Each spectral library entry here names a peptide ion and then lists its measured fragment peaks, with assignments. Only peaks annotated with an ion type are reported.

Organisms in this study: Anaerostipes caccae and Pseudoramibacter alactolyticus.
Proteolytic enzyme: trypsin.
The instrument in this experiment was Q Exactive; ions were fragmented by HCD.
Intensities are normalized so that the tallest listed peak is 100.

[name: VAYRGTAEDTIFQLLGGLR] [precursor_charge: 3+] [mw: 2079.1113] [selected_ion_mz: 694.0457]
Ion m/z	norm. int.	label
175.119	17	y1
228.135	11	int. LGG
345.225	13	y3
389.219	12	int. IFQ
402.247	37	y4
515.335	55	y5
628.418	58	y6
719.386	11	b7
739.452	16	y7-17
756.475	61	y7
903.542	100	y8
963.450	55	b9
1046.502	40	b10-18
1047.492	17	b10-17
1064.502	58	b10
1149.589	23	a11
1177.595	45	b11
$$$$
Match confidence: 99%

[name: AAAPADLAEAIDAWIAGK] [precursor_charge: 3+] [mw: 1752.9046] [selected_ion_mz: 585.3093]
Ion m/z	norm. int.	label
143.081	51	b2
147.112	9	y1
159.091	38	imm(W)
204.133	32	y2
214.118	19	b3
275.172	67	y3
284.124	73	int. PAD
355.161	37	int. APAD
373.152	30	int. DAW
388.255	38	y4
468.245	46	int. PADLA
486.234	25	int. IDAW
497.232	17	b6
574.334	22	y5
610.320	29	b7
645.375	35	y6
681.359	10	b8
760.400	100	y7
873.485	40	y8
944.517	23	y9
$$$$
Match confidence: 99%